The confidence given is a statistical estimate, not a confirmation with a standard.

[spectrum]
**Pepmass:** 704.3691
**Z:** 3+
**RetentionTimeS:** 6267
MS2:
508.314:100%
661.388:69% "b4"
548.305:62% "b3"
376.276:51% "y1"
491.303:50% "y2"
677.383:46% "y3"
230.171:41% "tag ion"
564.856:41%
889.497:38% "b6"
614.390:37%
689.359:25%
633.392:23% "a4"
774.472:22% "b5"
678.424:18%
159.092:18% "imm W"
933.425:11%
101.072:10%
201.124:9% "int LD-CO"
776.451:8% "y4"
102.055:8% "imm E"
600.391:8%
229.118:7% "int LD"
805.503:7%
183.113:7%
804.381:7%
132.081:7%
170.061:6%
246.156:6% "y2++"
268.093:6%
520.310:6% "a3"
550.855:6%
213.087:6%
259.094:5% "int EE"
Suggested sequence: (+229.16)-FGNILDSTEEVWDK(+229.16)
Confidence: high, 99%
Precursor error: -6.3 ppm
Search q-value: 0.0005
Species: Danio rerio
Observed mass: 2110.085 Da
Termini: one end was not made by the enzyme
Stretches of unproven order: F1-N3, S7-E10

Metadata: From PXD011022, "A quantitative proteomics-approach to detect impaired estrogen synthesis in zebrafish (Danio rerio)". Taxon: Danio rerio. Sample conditions: material: liver; time: 21 days exposure. The protease here was trypsin. The mass spectrometer used for acquisition was Q Exactive.